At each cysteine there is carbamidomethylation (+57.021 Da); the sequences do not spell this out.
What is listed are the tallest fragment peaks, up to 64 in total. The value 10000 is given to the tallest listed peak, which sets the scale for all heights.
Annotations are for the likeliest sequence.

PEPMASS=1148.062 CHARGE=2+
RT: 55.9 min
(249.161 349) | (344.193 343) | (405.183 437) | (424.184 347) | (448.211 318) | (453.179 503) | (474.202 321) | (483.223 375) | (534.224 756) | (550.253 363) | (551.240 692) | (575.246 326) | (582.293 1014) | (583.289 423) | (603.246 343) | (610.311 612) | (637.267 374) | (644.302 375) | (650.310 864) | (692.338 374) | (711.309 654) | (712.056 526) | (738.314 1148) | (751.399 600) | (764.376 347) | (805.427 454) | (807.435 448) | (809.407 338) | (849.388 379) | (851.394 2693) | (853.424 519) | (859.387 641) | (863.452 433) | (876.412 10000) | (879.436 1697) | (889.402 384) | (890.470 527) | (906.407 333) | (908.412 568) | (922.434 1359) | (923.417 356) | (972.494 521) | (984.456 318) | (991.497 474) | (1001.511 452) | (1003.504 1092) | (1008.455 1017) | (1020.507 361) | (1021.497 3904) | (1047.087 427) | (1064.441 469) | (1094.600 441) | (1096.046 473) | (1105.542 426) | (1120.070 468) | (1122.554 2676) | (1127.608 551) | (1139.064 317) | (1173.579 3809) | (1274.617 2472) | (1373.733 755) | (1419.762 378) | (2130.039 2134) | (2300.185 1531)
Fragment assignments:
- 551.240: y4
- 650.310: y5
- 876.412: y7
- 1173.579: y10
- 1274.617: y11
- 738.314: b7
- 851.394: b8
- 922.434: b9
- 1021.497: b10
- 1122.554: b11
- 2130.039: b20
- 405.183: y3-H2O
- 534.224: y4-NH3
- 859.387: y7-NH3
- 1003.504: b10-H2O
- 249.161: a2
- 1139.064: precursor-H2O^2
Suggested sequence: YITDMGGIAVTPSIPEVQQEF
Match probability: 90%
Mods: none; Molecular formula: C103H159N23O34S; Calculated monoisotopic mass: 2294.1141 Da; Explained intensity: 60%; Bonds covered: 9 of 20; Protein: Ferritin (SAMN05444388_109126, A0A1M5S586); Neutral mass: 2294.109 Da; Peptide ends: one end was not made by the enzyme; Residues whose order the peaks leave open: Y1-G7, P12-I14, P15-E16, Q18-E20

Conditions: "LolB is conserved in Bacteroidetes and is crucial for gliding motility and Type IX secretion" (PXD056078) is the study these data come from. The analysed material came from Flavobacterium johnsoniae. Protein digestion was performed with trypsin. Which instrument? timsTOF Pro.